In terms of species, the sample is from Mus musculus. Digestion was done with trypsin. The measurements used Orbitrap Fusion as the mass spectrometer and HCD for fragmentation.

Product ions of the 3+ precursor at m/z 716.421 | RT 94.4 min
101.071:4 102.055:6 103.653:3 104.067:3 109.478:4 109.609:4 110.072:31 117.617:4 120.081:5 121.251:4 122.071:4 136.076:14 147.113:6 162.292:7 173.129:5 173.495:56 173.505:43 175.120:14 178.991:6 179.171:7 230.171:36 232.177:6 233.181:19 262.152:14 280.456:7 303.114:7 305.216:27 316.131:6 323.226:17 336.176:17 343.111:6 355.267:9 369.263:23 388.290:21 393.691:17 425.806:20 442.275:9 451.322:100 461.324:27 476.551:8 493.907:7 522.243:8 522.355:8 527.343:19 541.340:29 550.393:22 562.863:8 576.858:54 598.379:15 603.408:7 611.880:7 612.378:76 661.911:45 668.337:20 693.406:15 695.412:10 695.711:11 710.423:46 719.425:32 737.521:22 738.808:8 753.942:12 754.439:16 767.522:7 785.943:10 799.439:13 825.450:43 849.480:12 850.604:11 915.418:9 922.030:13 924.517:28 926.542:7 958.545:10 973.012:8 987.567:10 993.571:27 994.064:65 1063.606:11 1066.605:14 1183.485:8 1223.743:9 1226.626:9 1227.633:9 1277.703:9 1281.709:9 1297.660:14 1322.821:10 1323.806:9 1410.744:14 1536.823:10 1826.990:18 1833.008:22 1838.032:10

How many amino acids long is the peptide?
Number of residues: 11.

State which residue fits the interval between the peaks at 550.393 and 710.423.
Taking the difference yields 160.030, in agreement with cysteine (C) with carbamidomethylation, residue mass 160.031.

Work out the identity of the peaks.
y1 +K(+304.21) at 451.322 | y2 +V at 550.393 | y3 +C(+57.02) at 710.423 | y4 +D at 825.450 | y5 +V at 924.517 | y8 +C(+57.02)AA at 1226.626 | y9 +A at 1297.660 | y10 +I at 1410.744 | b1 +(+304.21)-K(+304.21) at 737.521 | b1²⁺ at 369.263 | b2 +I at 850.604 | b2²⁺ at 425.806 | b3²⁺ +A at 461.324 | b4²⁺ +C(+57.02) at 541.340 | b5²⁺ +A at 576.858 | b6 +A at 1223.743 | b6²⁺ at 612.378 | b7 +V at 1322.821 | b7²⁺ at 661.911 | b8²⁺ +D at 719.425 | b9²⁺ +C(+57.02) at 799.439 | internal AC(+57.02)A at 303.114 | whole tag at 305.216 | y8+i at 1227.633

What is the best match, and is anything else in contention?
(+304.21)-K(+304.21)IAC(+57.02)AAVDC(+57.02)VK(+304.21)
Conf.: 0.99

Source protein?
Protein disulfide-isomerase A5 (Pdia5, Q921X9), residues 446 to 456.

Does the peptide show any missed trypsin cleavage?
1 (after K1).

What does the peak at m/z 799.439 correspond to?
m/z 799.439 is b9²⁺: the first 9 residues (KIACAAVDC), charge 2+.